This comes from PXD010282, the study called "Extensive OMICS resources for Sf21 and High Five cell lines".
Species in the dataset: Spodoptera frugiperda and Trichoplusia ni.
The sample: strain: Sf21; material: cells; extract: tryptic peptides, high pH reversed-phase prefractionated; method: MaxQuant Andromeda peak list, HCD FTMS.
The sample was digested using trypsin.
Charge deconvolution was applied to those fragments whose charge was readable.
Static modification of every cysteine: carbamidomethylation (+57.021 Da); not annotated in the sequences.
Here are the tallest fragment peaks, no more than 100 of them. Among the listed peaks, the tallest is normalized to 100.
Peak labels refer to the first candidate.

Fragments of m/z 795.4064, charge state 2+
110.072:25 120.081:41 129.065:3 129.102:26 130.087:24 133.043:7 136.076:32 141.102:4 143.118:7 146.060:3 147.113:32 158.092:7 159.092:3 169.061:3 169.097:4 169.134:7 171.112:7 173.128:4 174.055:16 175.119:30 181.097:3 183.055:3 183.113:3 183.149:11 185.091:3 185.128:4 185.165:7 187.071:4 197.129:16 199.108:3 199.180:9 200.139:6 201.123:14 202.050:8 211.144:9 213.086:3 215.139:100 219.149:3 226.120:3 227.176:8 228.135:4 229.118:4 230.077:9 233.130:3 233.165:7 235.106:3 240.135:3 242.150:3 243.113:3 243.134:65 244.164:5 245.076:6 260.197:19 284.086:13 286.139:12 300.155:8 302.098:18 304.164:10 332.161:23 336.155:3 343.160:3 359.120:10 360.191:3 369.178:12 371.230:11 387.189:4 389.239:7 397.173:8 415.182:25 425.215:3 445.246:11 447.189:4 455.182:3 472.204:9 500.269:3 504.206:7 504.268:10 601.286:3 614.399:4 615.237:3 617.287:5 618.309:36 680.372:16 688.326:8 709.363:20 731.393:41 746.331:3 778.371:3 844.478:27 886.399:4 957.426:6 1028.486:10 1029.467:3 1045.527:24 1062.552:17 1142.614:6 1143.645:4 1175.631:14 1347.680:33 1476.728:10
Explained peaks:
147.113	y1
260.197	y2
389.239	y3
504.268	y4
618.309	y5
731.393	y6
844.478	y7
1062.552	y8
1175.631	y9
1347.680	y11
1476.728	y12
243.134	b2
300.155	b3
415.182	b4
746.331	b6
129.102	y1-H2O
130.087	y1-NH3
371.230	y3-H2O
601.286	y5-NH3
1045.527	y8-NH3
397.173	b4-H2O
215.139	a2
387.189	a4
169.061	int(EG-H2O)
187.071	int(EG)
199.180	int(LL-CO)
200.139	int(LN-CO)
201.123	int(DI-CO)
227.176	int(LL)
228.135	int(LN)
229.118	int(DI)
230.077	int(ND)
245.076	int(DE)
284.086	int(EGD-H2O)
286.139	int(GDI)
302.098	int(EGD)
304.164	int(IW[Dioxidation]-CO)
332.161	int(IW[Dioxidation])
343.160	int(LND)
359.120	int(NDE)
445.246	int(IW[Dioxidation]L)
447.189	int(DIW[Dioxidation])
472.204	int(LNDE)
504.206	int(GDIW[Dioxidation])
159.092	W immonium
Suggested sequence: IEGDIW[Dioxidation]LLNDEIK, 0.90
Molecular formula: C71H112N16O25
Calculated mass: 1588.7985 Da
Matched intensity: 64%
Bonds covered: 12 of 12
Stretches of unproven order: none